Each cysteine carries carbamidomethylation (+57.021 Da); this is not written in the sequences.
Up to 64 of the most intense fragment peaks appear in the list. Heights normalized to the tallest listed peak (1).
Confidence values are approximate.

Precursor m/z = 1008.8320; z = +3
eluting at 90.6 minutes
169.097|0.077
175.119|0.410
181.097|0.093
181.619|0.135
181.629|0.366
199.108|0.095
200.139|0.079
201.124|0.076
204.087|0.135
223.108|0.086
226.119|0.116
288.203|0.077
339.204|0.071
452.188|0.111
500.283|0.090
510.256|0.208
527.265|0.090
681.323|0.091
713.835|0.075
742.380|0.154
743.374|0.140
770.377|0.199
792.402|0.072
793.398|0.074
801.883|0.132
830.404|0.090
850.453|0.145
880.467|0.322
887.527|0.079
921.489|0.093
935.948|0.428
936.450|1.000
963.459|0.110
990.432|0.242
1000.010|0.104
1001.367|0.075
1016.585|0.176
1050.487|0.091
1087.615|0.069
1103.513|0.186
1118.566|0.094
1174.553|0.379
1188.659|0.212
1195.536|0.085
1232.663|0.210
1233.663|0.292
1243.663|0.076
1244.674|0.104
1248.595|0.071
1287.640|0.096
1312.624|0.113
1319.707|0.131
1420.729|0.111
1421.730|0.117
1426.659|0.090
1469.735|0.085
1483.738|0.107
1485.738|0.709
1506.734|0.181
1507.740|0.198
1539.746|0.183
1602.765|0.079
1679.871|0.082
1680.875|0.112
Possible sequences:
1. ADHQPLTEASYVNLPTIALCNTDS[+27.9949]PLR | 85%
2. other | 15%
Modified residues: formylation on S24
Elemental formula: C130H206N36O45S
Cleavages seen: 14 of 26
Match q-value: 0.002
Stretches of unproven order: A1-Q4, P5-A9, Y11-V12, P15-T16, N21-D23, S24-P25
Annotation: y13 1485.738 | y1 175.119 | y10 1174.553 | y8 990.432 | b14(2+) 770.377 | y9 1103.513 | b14 1539.746 | y13(2+) 743.374 | b12 1312.624 | b4 452.188 | b9 963.459 | y11 1287.640 | b10 1050.487 | b13 1426.659 | y7 830.404 | y4 500.283 | b11-H2O 1195.536 | y2 288.203 | b13(2+) 713.835 | int QPL 339.204

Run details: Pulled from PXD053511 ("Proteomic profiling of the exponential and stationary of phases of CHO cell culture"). The sample is from Cricetulus griseus. The sample: strain: CHO-K1GS (non-antibody producing); material: cell pellet; medium: CD FortiCHO with 4 mM L-glutamine; treatment: cycloheximide before harvest; dose: 100 µg/ml for 5 min; time: 96 h (exponential phase). Digestion of the proteins employed trypsin. Spectra were acquired by HCD fragmentation; the instrument was Orbitrap Eclipse.